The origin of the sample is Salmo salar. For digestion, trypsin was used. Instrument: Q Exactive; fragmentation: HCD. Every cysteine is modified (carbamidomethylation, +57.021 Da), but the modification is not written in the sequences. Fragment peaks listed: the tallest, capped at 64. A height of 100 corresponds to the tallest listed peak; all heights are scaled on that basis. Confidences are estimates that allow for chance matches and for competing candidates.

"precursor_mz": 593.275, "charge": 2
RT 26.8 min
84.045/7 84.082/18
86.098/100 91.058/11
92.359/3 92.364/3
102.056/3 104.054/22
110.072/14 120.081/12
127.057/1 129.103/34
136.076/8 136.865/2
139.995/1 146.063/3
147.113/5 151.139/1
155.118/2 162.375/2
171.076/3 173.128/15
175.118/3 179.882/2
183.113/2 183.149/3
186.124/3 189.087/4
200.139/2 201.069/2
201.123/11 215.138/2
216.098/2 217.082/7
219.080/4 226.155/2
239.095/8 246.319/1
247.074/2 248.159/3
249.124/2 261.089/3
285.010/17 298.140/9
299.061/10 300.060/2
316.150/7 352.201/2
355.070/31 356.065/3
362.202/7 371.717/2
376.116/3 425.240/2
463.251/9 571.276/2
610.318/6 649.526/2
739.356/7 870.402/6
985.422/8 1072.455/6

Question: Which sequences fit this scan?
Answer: LSDMEFTNTK
Confidence: almost certain, 99%
Other possibilities: none found

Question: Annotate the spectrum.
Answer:
y1: 147.11
y2: 248.16
y3: 362.20
y4: 463.25
y5: 610.32
y6: 739.36
y7: 870.40
y8: 985.42
y9: 1072.46
b2: 201.12
b3: 316.15
y1-H2O: 129.10
b2-H2O: 183.11
b3-H2O: 298.14
a2: 173.13
int(TN): 216.10
int(DM-CO): 219.08
int(DM): 247.07
int(FT): 249.12
int(ME): 261.09
int(DME): 376.12
E-H2O immonium: 84.05
K-NH3 immonium: 84.08
L/I immonium: 86.10
E immonium: 102.06
M immonium: 104.05
F immonium: 120.08